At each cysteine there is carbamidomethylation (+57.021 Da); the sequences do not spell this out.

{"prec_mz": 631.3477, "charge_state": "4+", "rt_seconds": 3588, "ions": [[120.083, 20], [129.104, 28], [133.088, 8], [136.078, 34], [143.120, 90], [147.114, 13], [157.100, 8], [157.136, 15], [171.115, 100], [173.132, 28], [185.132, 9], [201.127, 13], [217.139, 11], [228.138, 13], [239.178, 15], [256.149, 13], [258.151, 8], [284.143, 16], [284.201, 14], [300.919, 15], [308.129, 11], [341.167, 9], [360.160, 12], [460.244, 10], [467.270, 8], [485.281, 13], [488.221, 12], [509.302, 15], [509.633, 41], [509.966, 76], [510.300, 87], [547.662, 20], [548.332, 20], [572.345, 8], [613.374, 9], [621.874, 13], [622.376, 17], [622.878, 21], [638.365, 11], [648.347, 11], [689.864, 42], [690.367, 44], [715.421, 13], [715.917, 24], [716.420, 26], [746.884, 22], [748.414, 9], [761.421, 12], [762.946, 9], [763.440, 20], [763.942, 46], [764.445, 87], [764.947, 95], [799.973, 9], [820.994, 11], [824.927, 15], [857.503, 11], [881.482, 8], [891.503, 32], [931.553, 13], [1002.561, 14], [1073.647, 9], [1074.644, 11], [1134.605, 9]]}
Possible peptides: {"AVGLSGYLLGVNPFDQPGVEAYKK": 0.90}
PTMs: none
Error: +15.8 ppm
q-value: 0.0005
Order not fixed by the main ion series: A1-V2, L4-G6, P13-F14, D15-Q16, P17-V19, E20-K23
Peak identities: 171.115 b_2 | 143.120 a_2 | 690.367 y_12++ isotope | 689.864 y_12++ | 136.078 imm Y | 891.503 y_8 | 129.104 y_1-H2O | 746.884 y_13++ | 120.083 imm F | 824.927 y_15++ | 284.201 int. LLG | 485.281 b_6 | 228.138 b_3 | 931.553 b_10 | 147.114 y_1 | 360.160 int. PFD | 488.221 int. PFDQ | 761.421 b_8 | 638.365 y_5 | 648.347 b_7 | 308.129 int. SGY | 460.244 y_12+++ | 1134.605 y_10 | 258.151 int. GLS | 881.482 y_16++ | 467.270 b_6-H2O

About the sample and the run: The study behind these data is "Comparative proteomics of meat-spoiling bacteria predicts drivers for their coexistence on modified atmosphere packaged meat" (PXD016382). Conditions of this sample: material: bacterial cells; medium: meat simulation medium; time: exponential growth phase. Digested with trypsin. The spectra come from Q Exactive HF-X, and fragmentation was by HCD.